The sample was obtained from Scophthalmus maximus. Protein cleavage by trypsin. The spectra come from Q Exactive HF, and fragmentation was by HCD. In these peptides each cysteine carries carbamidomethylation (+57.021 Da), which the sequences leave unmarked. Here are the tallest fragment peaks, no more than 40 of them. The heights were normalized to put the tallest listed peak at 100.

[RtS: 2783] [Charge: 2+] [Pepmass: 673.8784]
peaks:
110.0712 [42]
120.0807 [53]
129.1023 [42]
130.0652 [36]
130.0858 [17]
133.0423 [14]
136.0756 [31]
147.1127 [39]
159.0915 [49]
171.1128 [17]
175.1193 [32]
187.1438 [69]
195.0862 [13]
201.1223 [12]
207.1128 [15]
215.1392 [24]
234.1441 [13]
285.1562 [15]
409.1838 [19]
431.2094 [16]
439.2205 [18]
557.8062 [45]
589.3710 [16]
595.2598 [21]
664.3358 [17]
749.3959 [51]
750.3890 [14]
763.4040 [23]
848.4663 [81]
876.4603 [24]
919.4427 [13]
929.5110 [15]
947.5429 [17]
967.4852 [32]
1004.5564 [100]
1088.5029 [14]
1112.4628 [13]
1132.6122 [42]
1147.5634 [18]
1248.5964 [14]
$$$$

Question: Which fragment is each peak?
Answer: y1 +R at 175.12; y5 at 589.37; y6 +C at 749.40; y7 +V at 848.47; y8 +V at 947.54; y9 +G at 1004.56; y10 +Q at 1132.61; b2 +TL at 215.14; y10-H2O²⁺ at 557.81; a2 at 187.14; int QGV at 285.16; imm C(cam) at 133.04

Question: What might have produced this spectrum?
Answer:
1) TLQGVVCSTILR (prob. 99%)